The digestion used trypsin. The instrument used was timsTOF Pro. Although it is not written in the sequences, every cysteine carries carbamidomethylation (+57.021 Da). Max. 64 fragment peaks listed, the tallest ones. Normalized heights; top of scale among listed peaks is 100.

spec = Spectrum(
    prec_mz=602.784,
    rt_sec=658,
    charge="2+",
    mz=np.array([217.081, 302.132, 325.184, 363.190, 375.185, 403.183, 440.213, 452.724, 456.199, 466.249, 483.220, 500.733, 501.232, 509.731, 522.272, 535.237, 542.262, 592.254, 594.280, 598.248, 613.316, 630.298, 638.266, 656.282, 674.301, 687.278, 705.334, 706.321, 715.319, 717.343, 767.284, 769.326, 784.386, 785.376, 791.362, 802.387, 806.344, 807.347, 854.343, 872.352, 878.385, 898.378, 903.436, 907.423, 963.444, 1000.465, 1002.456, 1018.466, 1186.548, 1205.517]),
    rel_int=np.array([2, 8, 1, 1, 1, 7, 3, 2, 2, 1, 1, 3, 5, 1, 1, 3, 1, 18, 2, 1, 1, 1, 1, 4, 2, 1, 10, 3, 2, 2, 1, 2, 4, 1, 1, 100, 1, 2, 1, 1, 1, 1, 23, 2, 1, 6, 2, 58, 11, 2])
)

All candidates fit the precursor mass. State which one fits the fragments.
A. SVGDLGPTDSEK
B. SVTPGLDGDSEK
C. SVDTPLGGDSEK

The peptide is SVDTPLGGDSEK (C). Count of matched b and y ions: 3 for A, 4 for B and 11 for C.

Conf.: secure
Ion assignments: y3 at 363.190, y5 at 535.237, y6 at 592.254, y7 at 705.334, y8 at 802.387, y9 at 903.436, y10 at 1018.466, y10++ at 509.731, b3 at 302.132, b4 at 403.183, b6 at 613.316, y8-H2O at 784.386, y8-NH3 at 785.376, y10-H2O at 1000.465, y10-H2O++ at 500.733, y10-NH3++ at 501.232, a4 at 375.185, parent-NH3++ at 594.280, internal DT at 217.081, internal PLGG at 325.184, internal PLGGD at 440.213